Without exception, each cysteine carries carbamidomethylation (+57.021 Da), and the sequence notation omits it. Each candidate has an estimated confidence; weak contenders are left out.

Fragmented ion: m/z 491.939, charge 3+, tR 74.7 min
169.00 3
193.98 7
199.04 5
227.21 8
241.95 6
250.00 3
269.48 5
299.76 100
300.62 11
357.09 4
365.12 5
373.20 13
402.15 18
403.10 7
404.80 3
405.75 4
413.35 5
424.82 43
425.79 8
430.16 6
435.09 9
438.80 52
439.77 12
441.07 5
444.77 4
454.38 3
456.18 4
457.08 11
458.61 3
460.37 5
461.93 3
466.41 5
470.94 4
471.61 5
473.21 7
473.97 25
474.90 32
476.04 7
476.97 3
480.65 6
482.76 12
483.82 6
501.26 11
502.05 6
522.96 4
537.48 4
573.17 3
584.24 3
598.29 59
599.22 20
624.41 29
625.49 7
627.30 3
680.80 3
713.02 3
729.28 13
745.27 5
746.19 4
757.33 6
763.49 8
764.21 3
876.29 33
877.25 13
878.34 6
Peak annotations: 227.21 [b2] | 299.76 [y5 2+] | 373.20 [y6 2+] | 402.15 [y3] | 438.80 [b7 2+] | 501.26 [y4] | 598.29 [y5] | 599.22 [y5 isotope] | 624.41 [y10 2+] | 680.80 [y11 2+] | 729.28 [b6] | 745.27 [y6] | 876.29 [b7] | 877.25 [b7 isotope]
Peptide matches:
1. ILMHYAFPVNLR - 0.99
Modifications: none
Chemical formula: C70H108N18O15S
Monoisotopic mass: 1472.7962 Da
Explained intensity: 51%
Bonds covered: 6 of 11
Order not shown by the fragments: M3-A6, N10-R12

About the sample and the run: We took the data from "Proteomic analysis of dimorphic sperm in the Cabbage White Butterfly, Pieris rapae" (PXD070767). The sample was obtained from Pieris rapae rapae. Recorded for this sample: health: wild-caught adult male. The protease here was trypsin. Acquisition: CID on Orbitrap Fusion Lumos. Expect fragment mass errors of up to 0.5 m/z.